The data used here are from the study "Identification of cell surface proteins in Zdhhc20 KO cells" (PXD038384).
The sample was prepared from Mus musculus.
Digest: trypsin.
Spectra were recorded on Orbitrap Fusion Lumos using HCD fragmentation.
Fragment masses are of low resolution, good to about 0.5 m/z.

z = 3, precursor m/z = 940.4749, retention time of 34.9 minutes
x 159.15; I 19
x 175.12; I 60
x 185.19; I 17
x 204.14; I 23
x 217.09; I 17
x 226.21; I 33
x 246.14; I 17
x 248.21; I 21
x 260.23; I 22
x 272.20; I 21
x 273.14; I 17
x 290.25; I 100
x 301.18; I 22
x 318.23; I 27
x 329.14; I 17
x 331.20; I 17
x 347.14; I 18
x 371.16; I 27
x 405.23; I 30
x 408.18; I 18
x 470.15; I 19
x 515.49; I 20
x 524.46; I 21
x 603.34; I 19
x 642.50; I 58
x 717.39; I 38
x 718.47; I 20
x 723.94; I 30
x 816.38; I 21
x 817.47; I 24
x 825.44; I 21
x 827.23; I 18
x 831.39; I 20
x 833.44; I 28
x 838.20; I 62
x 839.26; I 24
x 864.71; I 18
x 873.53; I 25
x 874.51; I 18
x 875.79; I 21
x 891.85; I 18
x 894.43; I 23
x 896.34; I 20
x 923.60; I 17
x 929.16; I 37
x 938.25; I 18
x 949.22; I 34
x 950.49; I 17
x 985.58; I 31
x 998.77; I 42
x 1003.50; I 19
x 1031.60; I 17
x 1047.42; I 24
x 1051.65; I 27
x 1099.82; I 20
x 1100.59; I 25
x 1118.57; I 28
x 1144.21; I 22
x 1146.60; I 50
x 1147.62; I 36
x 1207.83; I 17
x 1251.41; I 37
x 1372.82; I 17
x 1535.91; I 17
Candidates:
1. RNMAASTTITVHYLDLSLNPSGEVTK picked at isotope +1 [moderate]
2. RN[Deamidated]MAASTTITVHYLDLSLNPSGEVTK [very weak]
Source protein: CD166 antigen (Alcam, Q61490) | Location: 319-344
Peak labels under the best match: 248.21 [y2] | 329.14 [y3-H2O] | 347.14 [y3] | 524.46 [b10++] | 603.34 [y6-NH3 or a6] | 642.50 [b12++] | 717.39 [y7] | 718.47 [y7 isotope] | 723.94 [b13++] | 816.38 [b8-NH3] | 831.39 [y8] | 833.44 [b8] | 838.20 [b15++] | 891.85 [b25+++] | 894.43 [b16++] | 929.16 [b17-H2O++] | 938.25 [b17++] | 985.58 [b18-H2O++] | 1031.60 [y10] | 1047.42 [b10] | 1051.65 [b19++] | 1118.57 [a11] | 1146.60 [b11] | 1147.62 [b11 isotope] | 1372.82 [y13] | 1535.91 [y14]